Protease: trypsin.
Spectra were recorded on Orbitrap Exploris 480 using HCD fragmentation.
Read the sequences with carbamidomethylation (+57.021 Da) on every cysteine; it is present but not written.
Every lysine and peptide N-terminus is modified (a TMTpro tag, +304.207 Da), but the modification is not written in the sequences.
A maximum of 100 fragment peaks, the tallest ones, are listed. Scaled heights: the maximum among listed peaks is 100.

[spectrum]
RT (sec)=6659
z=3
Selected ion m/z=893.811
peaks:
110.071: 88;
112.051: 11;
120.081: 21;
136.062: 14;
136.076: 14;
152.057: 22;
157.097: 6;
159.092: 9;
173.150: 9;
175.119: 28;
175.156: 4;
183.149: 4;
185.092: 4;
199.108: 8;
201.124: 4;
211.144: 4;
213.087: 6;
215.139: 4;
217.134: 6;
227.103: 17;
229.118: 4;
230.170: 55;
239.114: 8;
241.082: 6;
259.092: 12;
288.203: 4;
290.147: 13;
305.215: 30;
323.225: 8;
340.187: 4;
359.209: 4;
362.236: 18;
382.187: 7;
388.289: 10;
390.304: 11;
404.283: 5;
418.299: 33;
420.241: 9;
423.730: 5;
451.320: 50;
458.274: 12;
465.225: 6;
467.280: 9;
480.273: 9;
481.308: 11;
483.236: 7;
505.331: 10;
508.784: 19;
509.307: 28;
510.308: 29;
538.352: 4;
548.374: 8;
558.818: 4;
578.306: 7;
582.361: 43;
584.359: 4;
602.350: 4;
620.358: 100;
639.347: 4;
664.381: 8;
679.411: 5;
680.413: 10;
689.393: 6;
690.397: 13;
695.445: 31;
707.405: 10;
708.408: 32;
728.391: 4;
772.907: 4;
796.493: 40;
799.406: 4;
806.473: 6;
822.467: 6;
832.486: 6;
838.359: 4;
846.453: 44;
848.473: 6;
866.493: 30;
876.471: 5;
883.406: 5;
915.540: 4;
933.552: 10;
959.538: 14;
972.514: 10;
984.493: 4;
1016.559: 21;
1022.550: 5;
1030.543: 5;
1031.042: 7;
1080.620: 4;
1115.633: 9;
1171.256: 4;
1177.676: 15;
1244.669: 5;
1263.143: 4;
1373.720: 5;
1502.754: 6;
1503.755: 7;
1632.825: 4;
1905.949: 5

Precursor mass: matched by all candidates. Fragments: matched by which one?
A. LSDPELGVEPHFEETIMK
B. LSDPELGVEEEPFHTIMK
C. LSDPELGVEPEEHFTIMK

Answer: B
b and y ion matches: 13 for A, 19 for B and 14 for C.

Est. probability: 99%
Explained peaks: immonium H at 110.071 | immonium F at 120.081 | GV internal at 157.097 | DP-CO internal at 185.092 | PE-CO internal at 199.108 | VE-CO internal at 201.124 | DP internal at 213.087 | TI internal at 215.139 | PE internal at 227.103 | VE internal at 229.118 | HT internal at 239.114 | EE-H2O internal at 241.082 | EE internal at 259.092 | cleaved tag at 305.215 | PEL internal at 340.187 | PFH internal at 382.187 | a1 at 390.304 | b1 at 418.299 | y1 at 451.320 | y5-H2O^2 at 458.274 | y5^2 at 467.280 | PFHT internal at 483.236 | b2 at 505.331 | y2 at 582.361 | b3-H2O at 602.350 | b3 at 620.358 | y3 at 695.445 | y4 at 796.493 | b5 at 846.453 | y5-H2O at 915.540 | y5 at 933.552 | b6 at 959.538 | b7 at 1016.559 | y15^2 at 1030.543 | y15^2 M+1 at 1031.042 | y6 at 1080.620 | b8 at 1115.633 | y7 at 1177.676 | b9 at 1244.669 | b10 at 1373.720 | b11 at 1502.754 | b11 M+1 at 1503.755